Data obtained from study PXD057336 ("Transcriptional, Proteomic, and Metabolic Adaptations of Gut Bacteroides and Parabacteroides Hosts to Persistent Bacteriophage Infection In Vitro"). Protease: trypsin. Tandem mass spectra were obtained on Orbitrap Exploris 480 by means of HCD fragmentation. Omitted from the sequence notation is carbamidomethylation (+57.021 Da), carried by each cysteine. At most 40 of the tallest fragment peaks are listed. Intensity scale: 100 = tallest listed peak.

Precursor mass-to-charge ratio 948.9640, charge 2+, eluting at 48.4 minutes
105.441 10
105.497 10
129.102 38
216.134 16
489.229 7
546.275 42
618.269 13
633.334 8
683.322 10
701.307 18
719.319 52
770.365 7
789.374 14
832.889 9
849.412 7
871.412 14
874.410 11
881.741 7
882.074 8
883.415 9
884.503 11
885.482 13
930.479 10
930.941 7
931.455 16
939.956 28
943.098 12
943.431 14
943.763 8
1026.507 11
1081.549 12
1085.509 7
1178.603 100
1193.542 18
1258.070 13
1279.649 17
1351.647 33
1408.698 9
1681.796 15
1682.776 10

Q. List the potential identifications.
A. SKGSEETPPITSHPESTI (confidence 99%)

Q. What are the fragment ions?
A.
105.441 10 unknown
105.497 10 unknown
129.102 38 unknown
216.134 16 b(2)
489.229 7 b(5)
546.275 42 y(5)
618.269 13 b(6)
633.334 8 int(PPITSH)
683.322 10 unknown
701.307 18 b(7)-18
719.319 52 b(7)
770.365 7 y(7)
789.374 14 b(15)^2
832.889 9 b(16)^2
849.412 7 unknown
871.412 14 y(8)
874.410 11 b(17)-18^2
881.741 7 unknown
882.074 8 unknown
883.415 9 b(17)^2
884.503 11 unknown
885.482 13 unknown
930.479 10 unknown
930.941 7 unknown
931.455 16 unknown
939.956 28 p-18^2
943.098 12 unknown
943.431 14 unknown
943.763 8 unknown
1026.507 11 b(10)
1081.549 12 y(10)
1085.509 7 unknown
1178.603 100 y(11)
1193.542 18 unknown
1258.070 13 unknown
1279.649 17 y(12)
1351.647 33 b(13)
1408.698 9 y(13)
1681.796 15 y(16)
1682.776 10 unknown

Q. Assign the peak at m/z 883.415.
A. That's b(17)^2 at m/z 883.415, in other words the first 17 residues (SKGSEETPPITSHPEST), charge 2+.

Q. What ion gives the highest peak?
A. Assignment for m/z 1178.603: y(11), i.e. the last 11 residues (PPITSHPESTI), charge 1+.

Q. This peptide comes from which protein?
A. Dehydrogenase (DWZ32_14335, A0A415N565, Bacteroides intestinalis), residues 42 to 59.

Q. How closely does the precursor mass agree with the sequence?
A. Theoretical m/z 948.9629; mass error +1.2 ppm.